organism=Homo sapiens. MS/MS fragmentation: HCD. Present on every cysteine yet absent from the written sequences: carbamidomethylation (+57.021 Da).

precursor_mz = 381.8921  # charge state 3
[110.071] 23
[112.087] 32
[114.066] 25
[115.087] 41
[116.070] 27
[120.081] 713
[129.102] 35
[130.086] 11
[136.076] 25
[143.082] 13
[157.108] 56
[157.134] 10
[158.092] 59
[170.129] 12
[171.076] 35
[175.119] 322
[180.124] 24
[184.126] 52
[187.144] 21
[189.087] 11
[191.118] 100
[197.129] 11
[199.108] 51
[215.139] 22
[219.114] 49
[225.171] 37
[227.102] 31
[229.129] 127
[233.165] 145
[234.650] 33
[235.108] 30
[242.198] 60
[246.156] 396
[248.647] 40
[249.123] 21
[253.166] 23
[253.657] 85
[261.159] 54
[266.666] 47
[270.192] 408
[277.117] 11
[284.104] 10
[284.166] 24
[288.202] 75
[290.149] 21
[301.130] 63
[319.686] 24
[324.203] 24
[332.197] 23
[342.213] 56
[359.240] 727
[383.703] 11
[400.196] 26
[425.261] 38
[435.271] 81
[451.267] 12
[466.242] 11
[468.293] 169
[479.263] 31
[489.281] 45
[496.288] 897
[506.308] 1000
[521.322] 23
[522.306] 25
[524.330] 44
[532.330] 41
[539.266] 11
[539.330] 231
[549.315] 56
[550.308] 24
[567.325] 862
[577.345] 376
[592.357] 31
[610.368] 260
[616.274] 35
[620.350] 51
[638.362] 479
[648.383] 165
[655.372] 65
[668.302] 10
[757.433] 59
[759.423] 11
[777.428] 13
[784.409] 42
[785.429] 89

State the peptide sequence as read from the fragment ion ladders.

The precursor's neutral mass is 1142.654 Da, given m/z 381.8921 and charge 3+.

Start at 19.018 (water plus a proton) and follow the y series from the C-terminus:
y1 175.119: +156.101 = R
y2 246.156: +71.037 = A
y3 359.240: +113.084 = L/I
y4 506.308: +147.068 = F
y5 577.345: +71.037 = A
y6 648.383: +71.038 = A
y7 777.428: +129.045 = E
Mass difference, last y ion to MH+: 366.23 = residues left unassigned

b series, N-terminal end first, starting from the mass of a proton (1.007):
b2 270.192: +269.185 = a gap that may be L/I + R (this step gives no order)
b4 496.288: +226.096 = a gap that may be E + P (this step gives no order)
b5 567.325: +71.037 = A
b6 638.362: +71.037 = A
b7 785.429: +147.067 = F
From the end of the b ladder to the whole peptide (MH+, less water): 340.22 = residues left unassigned

From b 270.192, y 777.428 and the neutral mass: 97.05 = P

Reading, N- to C-terminus: (269.185 Da)PEAAFLAR (unresolved stretches are given as masses). Leu and Ile weigh the same, so both are written L.

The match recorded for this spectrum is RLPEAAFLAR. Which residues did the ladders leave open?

RL accounts for the 269.185 gap (calc. 269.185).
Its calculated mass is 1142.656 Da, and the precursor gives 1142.654.

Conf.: confident, 99%
Peak assignments:
506.308 y4
496.288 b4
567.325 b5
359.240 y3
120.081 F immonium
638.362 b6
270.192 b2
246.156 y2
577.345 y5
175.119 y1
610.368 a6
539.330 a5
468.293 a4
648.383 y6
233.165 internal FL-CO
229.129 y2-NH3
191.118 internal AF-CO
785.429 b7
253.657 y4++
242.198 a2
757.433 a7
158.092 y1-NH3
342.213 y3-NH3
549.315 b5-H2O
157.108 y1-H2O
261.159 internal FL
184.126 b3++
620.350 b6-H2O
199.108 internal PE-CO
219.114 internal AF
489.281 y4-NH3
115.087 internal AA-CO
248.647 b4++
112.087 R-NH3 immonium
479.263 b4-NH3
227.102 internal PE
180.124 y3++
319.686 b6++
284.166 b5++
253.166 b2-NH3
332.197 internal AFL
290.149 internal AAF
777.428 y7
143.082 internal AA